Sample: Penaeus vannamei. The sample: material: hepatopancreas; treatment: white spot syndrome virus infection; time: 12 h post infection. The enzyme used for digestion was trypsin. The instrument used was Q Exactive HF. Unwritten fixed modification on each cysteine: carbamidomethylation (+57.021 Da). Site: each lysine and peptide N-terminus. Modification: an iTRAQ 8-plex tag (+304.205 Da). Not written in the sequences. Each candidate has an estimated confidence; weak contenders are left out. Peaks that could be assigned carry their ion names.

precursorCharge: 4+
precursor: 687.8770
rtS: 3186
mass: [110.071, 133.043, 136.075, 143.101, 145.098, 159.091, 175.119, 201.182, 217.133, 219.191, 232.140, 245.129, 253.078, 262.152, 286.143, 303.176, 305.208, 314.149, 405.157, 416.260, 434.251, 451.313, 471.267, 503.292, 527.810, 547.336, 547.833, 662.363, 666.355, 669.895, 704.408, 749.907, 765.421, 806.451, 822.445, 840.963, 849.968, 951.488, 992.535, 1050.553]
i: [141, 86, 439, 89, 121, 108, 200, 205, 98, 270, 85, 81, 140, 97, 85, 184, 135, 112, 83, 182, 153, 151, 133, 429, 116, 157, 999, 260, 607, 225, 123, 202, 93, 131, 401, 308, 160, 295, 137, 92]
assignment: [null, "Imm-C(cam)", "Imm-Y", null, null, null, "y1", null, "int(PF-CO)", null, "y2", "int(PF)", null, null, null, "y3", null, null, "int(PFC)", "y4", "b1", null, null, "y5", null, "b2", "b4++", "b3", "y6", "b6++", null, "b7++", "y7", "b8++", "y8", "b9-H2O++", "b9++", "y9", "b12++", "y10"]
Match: ELDKPFCLSVEGVYSIAGR
Estimated confidence: 99%
Bonds covered: 17 of 18 | From protein: Elongation factor Tu (C7M84_023238, A0A3R7QM95) | Taxon: Penaeus vannamei | Observed mass: 2747.479 Da